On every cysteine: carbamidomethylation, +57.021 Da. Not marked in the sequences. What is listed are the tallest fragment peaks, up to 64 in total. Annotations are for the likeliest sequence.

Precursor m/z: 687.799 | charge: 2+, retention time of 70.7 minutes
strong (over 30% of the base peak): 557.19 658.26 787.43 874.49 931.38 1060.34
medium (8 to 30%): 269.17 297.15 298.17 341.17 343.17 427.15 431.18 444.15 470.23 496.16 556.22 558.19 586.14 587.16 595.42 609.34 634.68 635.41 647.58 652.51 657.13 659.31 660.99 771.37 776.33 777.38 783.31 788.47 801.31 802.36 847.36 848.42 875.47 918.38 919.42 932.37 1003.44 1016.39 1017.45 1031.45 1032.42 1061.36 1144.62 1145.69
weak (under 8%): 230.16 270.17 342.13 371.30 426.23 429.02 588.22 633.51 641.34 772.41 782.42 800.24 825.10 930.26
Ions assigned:
- b2-H2O, 297.15
- b2-NH3, 298.17
- y2, 341.17
- b3-H2O, 426.23
- b3-NH3, 427.15
- b3, 444.15
- y3, 470.23
- y4, 557.19
- y4 iso1, 558.19
- b4-H2O, 586.14
- b4-NH3, 587.16
- b4-NH3 iso1, 588.22
- y5-NH3, 641.34
- y5, 658.26
- y5 iso1, 659.31
- y6, 771.37
- y6 iso1, 772.41
- b6-H2O, 800.24
- b6-NH3, 801.31
- b6-NH3 iso1, 802.36
- y7, 931.38
- y7 iso1, 932.37
- b8-H2O, 1016.39
- b8-H2O iso1, 1017.45
- y8, 1060.34
- y8 iso1, 1061.36
Rank 1: QWECLTSECR[Label:13C(6)] [high, 99%]
Modifications: a heavy SILAC label on R10 | Chemical formula: C49[13C]6H85N17O20S2 | Matched intensity: 52% | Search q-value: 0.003 | Protein: Proteasome adapter and scaffold protein ECM29 (ECPAS, Q5VYK3) | Protein's organism: Homo sapiens | Order taken from the database: Q1-W2, C9-R10

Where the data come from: This one is from Homo sapiens. Conditions of this sample: strain: RPE-1; material: cell lysate; extract: GFP nanotrap immunoprecipitation; silac channels: GFP (light), GFP-SNX3 (medium), GFP-SNX12 (heavy). Enzyme used for proteolysis: trypsin. MS/MS on LTQ Orbitrap Velos, fragmentation by CID. Fragment masses are of low resolution, good to about 0.5 m/z.